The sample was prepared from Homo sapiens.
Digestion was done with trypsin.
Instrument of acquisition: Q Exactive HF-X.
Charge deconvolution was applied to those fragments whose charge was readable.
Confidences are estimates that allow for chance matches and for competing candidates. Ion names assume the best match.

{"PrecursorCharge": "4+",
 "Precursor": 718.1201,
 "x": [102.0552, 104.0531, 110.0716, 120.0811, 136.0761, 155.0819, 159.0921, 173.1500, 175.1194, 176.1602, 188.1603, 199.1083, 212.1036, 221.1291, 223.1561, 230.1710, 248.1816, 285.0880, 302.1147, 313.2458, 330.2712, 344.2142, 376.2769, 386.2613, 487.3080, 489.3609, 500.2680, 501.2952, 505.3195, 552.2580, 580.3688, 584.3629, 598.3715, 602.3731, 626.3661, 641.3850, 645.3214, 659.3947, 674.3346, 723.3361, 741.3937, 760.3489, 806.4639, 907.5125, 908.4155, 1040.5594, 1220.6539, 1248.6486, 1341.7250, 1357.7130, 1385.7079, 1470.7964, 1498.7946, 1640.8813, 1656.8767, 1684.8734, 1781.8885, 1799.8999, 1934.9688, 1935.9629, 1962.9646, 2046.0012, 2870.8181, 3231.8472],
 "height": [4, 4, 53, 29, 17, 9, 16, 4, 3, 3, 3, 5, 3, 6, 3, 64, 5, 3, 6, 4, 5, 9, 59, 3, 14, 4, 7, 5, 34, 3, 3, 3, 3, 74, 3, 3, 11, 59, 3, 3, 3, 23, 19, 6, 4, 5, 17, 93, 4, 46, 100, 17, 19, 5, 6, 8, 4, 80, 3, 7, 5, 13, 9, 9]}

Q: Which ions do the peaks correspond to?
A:
y1 376.2769
y2 505.3195
y3 602.3731
y4 659.3947
y5 806.4639
y6 907.5125
b1 344.2142
b3 645.3214
b4 760.3489
b6 1248.6486
b7 1385.7079
b8 1498.7946
b8+++ 500.2680
b9 1684.8734
b10 1799.8999
b11 1962.9646
y2-H2O 487.3080
y3-H2O 584.3629
y4-H2O 641.3850
b8-NH3++ 741.3937
b10-H2O 1781.8885
b12-H2O 2046.0012
a6 1220.6539
a7 1357.7130
a8 1470.7964
a9 1656.8767
a11 1934.9688
int GP 155.0819
int WD 302.1147
int HLWD 552.2580
int MK[TMT6plex]H 626.3661
immonium E 102.0552
immonium M 104.0531
immonium H 110.0716
immonium F 120.0811
immonium Y 136.0761
immonium W 159.0921
whole tag 230.1710

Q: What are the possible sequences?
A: [TMT6plex]-NWDDMK[TMT6plex]HLWDYTFGPEK[TMT6plex]
Confidence: 0.99
Lower-ranked matches: none

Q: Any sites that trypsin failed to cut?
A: The count is 1, after K6.

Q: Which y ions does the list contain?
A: y1, y2, y3, y4, y5 and y6.

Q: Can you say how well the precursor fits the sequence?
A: Using the theoretical m/z of 718.1201, one obtains an error of 0.0 ppm.